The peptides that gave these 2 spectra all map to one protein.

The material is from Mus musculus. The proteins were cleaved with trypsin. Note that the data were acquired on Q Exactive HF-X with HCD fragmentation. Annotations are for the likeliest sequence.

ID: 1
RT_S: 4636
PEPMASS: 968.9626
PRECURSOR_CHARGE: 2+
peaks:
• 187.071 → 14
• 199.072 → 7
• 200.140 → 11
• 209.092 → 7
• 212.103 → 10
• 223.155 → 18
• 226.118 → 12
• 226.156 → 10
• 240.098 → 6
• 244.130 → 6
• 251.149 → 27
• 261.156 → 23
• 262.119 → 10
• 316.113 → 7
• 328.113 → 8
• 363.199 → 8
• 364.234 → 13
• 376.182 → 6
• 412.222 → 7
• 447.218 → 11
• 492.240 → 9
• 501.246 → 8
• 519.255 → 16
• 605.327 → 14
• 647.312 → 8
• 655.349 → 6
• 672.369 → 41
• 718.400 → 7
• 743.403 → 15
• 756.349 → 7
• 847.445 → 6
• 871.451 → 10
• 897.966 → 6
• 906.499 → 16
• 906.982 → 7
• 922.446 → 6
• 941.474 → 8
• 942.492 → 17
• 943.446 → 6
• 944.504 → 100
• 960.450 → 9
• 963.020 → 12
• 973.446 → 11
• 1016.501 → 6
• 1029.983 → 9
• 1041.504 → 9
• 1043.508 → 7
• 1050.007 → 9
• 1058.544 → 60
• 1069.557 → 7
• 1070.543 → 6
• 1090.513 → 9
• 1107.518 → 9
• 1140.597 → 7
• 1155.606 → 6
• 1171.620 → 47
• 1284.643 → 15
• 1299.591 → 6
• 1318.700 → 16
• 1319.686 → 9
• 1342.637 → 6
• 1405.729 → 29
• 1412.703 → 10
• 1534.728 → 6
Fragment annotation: 944.504 [y8] | 1058.544 [y9] | 1171.620 [y10] | 1405.729 [y12] | 1318.700 [y11] | 605.327 [y5] | 187.071 [b2] | 492.240 [y4] | 960.450 [precursor-NH3^2+] | 363.199 [y3] | 316.113 [b3] | 718.400 [y6] | 847.445 [y7]
Candidate: GEESESFLNPELLETSR
Estimated confidence: confident

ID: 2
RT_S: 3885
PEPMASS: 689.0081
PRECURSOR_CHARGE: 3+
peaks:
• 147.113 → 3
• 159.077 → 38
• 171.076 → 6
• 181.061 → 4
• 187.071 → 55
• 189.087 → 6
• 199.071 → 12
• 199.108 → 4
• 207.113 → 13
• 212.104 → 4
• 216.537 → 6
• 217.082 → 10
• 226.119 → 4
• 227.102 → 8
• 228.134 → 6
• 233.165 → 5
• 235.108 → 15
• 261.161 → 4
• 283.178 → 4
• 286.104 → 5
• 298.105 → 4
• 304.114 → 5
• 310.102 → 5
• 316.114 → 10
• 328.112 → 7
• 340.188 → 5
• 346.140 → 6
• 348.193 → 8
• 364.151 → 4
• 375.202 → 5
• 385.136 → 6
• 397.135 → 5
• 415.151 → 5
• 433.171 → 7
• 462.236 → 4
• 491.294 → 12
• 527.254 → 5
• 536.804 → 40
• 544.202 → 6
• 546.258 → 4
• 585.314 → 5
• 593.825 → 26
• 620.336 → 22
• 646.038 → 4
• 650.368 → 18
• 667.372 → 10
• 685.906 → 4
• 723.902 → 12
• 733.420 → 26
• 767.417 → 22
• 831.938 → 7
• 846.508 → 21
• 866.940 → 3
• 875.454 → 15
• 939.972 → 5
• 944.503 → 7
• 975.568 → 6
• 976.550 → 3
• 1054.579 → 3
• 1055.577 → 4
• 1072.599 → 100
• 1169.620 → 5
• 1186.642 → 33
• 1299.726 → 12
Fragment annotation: 1072.599 [y9] | 187.071 [b2] | 536.804 [y9^2+] | 159.077 [a2] | 1186.642 [y10] | 593.825 [y10^2+] | 733.420 [y6] | 620.336 [y5] | 767.417 [y13^2+] | 846.508 [y7] | 650.368 [y11^2+] | 875.454 [y15^2+] | 235.108 [int(SF)] | 207.113 [int(SF-CO)] | 199.071 [int(ES-H2O)] | 491.294 [y4] | 723.902 [y12^2+] | 1299.726 [y11] | 316.114 [b3] | 217.082 [int(ES)] | 227.102 [int(PE)] | 348.193 [int(SFL)] | 831.938 [y14^2+] | 171.076 [int(TS-H2O)] | 228.134 [int(LN)] | 346.140 [int(ESF-H2O)] | 385.136 [b4-H2O] | 189.087 [int(TS)] | 304.114 [int(SES)] | 1169.620 [y10-NH3] | 939.972 [y16^2+] | 340.188 [int(PEL)] | 375.202 [int(FLN)] | 585.314 [y10-NH3^2+] | 233.165 [int(FL-CO)] | 286.104 [int(SES-H2O)] | 261.161 [int(FL)] | 298.105 [b3-H2O] | 364.151 [int(ESF)] | 1055.577 [y9-NH3] | 462.236 [int(SFLN)] | 199.108 [int(PE-CO)] | 212.104 [int(NP)] | 1054.579 [y9-H2O] | 147.113 [y1] | 866.940 [y15-NH3^2+]
Candidate: GEESESFLNPELLETSRK
Estimated confidence: confident

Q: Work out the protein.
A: E3 ubiquitin-protein ligase RBBP6 (Rbbp6, P97868).